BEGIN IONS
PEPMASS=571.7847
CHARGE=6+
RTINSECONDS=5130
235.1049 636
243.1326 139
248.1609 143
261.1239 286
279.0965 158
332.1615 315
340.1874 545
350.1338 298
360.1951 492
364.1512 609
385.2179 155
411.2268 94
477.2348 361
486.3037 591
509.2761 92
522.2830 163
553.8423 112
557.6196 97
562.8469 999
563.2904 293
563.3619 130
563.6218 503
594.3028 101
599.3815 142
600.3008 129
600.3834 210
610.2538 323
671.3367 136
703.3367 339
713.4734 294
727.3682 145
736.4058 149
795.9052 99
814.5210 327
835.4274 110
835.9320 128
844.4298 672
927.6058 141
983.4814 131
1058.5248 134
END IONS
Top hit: AYELPELPYAYDALEPHIDKETMTIHHTK
Est. probability: 0.90
Other candidates: none found
Error: -0.1 ppm | Intensity explained: 68% | Protein: Superoxide dismutase [Mn] (sodA, P54375) | Protein positions: 2-30 | Protein's organism: Bacillus subtilis | Stretches of unproven order: A1-Y2, P5-E6, L7-Y11, D12-E15, I18-M23, T24-I25, T28-K29
Fragment matches: 844.4298: y14²⁺; 235.1049: b2; 364.1512: b3; 340.1874: internal ELP; 563.6218: y14³⁺+i; 360.1951: y6-NH3²⁺; 477.2348: b4; 703.3367: b6; 610.2538: internal PYAYD; 332.1615: internal PYA; 350.1338: internal AYD; 563.2904: y14³⁺; 261.1239: internal PY; 522.2830: y4; 279.0965: internal YD; 385.2179: y3; 736.4058: y6; 727.3682: y12²⁺; 248.1609: y2; 243.1326: internal EL; 671.3367: internal PELPYA; 1058.5248: y18²⁺; 600.3008: internal PELPY; 835.9320: y14-NH3²⁺; 835.4274: y14-H2O²⁺; 795.9052: y13²⁺

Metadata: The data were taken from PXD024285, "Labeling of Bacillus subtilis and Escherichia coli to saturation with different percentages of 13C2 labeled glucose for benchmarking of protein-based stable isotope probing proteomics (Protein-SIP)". Organisms in this study: Escherichia coli and Bacillus subtilis subsp. subtilis 6051-HGW. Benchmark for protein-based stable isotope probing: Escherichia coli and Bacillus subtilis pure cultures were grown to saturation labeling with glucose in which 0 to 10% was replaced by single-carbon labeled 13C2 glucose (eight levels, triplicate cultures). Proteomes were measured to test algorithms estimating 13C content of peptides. Conditions of this sample: strain: ATCC 6051; material: cells; medium: Bacillus minimal medium with glucose; treatment: glucose-2-13C labeling; dose: 0% 13C2 glucose (natural abundance). The peptides come from proteins digested with trypsin. Instrument used: Q Exactive Plus. Fragmentation used: HCD.